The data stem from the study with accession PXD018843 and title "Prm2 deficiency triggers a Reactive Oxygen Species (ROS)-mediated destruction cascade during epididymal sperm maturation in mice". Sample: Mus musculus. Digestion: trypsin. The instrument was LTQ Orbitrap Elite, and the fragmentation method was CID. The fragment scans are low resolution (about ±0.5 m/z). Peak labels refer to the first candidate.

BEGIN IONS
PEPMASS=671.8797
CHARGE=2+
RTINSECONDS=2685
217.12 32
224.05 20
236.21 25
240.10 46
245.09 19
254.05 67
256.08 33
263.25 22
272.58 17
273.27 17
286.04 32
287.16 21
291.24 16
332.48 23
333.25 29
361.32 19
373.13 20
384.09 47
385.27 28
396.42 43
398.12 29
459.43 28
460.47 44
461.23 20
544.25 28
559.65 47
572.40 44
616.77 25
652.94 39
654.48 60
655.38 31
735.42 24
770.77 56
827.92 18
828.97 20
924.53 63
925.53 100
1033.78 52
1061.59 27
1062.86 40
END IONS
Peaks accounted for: y4 = 459.43; y5 = 572.40; y7 = 770.77; y9 = 924.53; b2 = 245.09; b3 = 332.48; a2 = 217.12; b7-H2O or y6-NH3 = 654.48
Match: FPSSPGVVIQGVR 98%
Mods: none | Chemical formula: C61H99N17O17 | Monoisotopic mass: 1341.7405 Da | Mass error: +3.2 ppm | Bonds covered: 6 of 12 | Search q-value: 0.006 | Precursor neutral mass: 1341.745 Da | Order not fixed by the main ion series: F1-P2, P5-G6, Q10-R13